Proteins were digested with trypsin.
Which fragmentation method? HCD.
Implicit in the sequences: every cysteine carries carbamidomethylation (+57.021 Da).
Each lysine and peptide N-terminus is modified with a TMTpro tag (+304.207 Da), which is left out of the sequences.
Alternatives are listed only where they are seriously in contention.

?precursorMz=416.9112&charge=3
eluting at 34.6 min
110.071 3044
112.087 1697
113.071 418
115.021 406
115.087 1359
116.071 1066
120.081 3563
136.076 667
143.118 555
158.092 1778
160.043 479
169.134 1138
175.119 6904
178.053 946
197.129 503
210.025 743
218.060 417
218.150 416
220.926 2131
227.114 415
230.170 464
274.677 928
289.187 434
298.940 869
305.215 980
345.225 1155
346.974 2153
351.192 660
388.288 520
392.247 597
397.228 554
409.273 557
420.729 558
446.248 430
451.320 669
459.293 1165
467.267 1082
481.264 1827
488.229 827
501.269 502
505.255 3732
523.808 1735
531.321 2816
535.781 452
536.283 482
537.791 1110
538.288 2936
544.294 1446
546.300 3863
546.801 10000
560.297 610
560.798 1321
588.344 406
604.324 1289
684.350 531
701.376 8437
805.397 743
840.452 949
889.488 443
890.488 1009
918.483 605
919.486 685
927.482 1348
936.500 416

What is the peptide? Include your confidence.
#1 SRPVCGIR 0.99

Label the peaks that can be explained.
R-NH3 immonium 112.087 | y1-NH3 158.092 | y1 175.119 | b2++ 274.677 | intact tag 305.215 | y3 345.225 | y6++ 351.192 | b1 392.247 | y7-NH3++ 420.729 | b6++ 481.264 | y4-NH3 488.229 | y4 505.255 | b2-NH3 531.321 | y5 604.324 | y6-NH3 684.350 | y6 701.376 | y7-NH3 840.452